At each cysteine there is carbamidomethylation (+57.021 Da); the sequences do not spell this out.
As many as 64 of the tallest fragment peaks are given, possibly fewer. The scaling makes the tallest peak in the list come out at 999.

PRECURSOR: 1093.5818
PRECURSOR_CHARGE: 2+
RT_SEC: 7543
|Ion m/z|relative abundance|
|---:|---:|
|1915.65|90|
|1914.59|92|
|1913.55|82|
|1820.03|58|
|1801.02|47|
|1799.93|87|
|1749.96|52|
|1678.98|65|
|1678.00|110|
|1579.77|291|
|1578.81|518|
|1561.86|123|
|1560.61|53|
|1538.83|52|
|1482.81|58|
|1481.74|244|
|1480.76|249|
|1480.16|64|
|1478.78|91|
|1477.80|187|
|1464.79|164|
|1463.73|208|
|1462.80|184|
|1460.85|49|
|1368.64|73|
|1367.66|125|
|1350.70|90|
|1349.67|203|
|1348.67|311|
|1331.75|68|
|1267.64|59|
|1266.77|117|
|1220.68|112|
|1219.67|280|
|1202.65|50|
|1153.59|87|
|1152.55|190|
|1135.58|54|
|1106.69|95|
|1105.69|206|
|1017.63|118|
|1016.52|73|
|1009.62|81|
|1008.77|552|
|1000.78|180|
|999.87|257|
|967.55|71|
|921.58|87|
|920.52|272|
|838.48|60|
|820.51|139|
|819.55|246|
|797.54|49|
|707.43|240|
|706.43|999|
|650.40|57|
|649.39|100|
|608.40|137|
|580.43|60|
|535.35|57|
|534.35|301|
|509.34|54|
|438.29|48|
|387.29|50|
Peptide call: GIPVAAVTEENANTIGDFLVR
Assignment confidence: low
Alternative assignments: GIPVAAVTEENANTIGDFIVR [low]
These differ only by I and L, which have the same mass.
Peak identities under the best match:
mz,ion
387.29,y3
438.29,b5
509.34,b6
534.35,y4
535.35,y4 M+1
580.43,a7
608.40,b7
649.39,y5
706.43,y6
707.43,y6 M+1
819.55,y7
838.48,b9
920.52,y8
921.58,y8 M+1
967.55,b10
1008.77,y19 2+
1016.52,y9-H2O
1017.63,y9-NH3
1105.69,y10
1106.69,y10 M+1
1135.58,b12-NH3
1152.55,b12
1153.59,b12 M+1
1202.65,y11-NH3
1219.67,y11
1220.68,y11 M+1
1266.77,b13
1267.64,b13 M+1
1331.75,y12-NH3
1348.67,y12
1367.66,b14
1368.64,b14 M+1
1460.85,y13-NH3
1462.80,b15-H2O
1463.73,b15-NH3
1464.79,b15-NH3 M+1
1477.80,y13
1478.78,y13 M+1
1480.76,b15
1481.74,b15 M+1
1561.86,y14-NH3
1578.81,y14
1579.77,y14 M+1
1678.00,y15
1678.98,y15 M+1
1799.93,b18
1801.02,b18 M+1
1820.03,y17

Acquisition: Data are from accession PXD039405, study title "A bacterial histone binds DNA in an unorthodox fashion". Digest: trypsin. The peptide ions were fragmented by CID. MS2 resolution: low (0.5 m/z tolerance).